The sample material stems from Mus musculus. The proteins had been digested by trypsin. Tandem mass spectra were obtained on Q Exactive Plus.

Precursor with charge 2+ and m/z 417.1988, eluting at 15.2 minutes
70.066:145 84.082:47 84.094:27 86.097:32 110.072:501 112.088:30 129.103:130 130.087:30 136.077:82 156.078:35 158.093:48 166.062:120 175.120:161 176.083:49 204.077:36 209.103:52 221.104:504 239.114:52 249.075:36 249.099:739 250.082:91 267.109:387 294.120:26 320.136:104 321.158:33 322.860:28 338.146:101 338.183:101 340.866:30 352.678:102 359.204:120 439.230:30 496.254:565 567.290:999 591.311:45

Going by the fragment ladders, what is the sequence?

Neutral mass 832.383 Da (precursor m/z 417.1988, 2+).

y series, C-terminal residue first, counted from water plus a proton (19.018):
y1 175.120: +156.102 = R
y2 338.183: +163.063 = Y
y3 439.230: +101.047 = T
y4 496.254: +57.024 = G
y5 567.290: +71.036 = A
From the last y ion up to MH+: 266.10 = a mass that would fit E + H

Start at 1.007 (a proton) and follow the b series from the N-terminus:
b2 267.109: +266.102 = a mass that would fit E + H
b3 338.146: +71.037 = A

Combined: <gap 266.102>AGTYR. These steps give only the mass of each gap.

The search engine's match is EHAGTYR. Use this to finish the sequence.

EH accounts for the 266.102 gap (calc. 266.102).
Its calculated mass is 832.383 Da, and the precursor gives 832.383.

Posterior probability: 99%
Marked peaks:
110.07  H immonium
112.09  R-NH3 immonium
136.08  Y immonium
158.09  y_1-NH3
175.12  y_1
209.10  int. HA
239.11  a_2
249.10  b_2-H2O
267.11  b_2
320.14  b_3-H2O
321.16  y_2-NH3
338.15  b_3
338.18  y_2
352.68  y_6^2+
439.23  y_3
496.25  y_4
567.29  y_5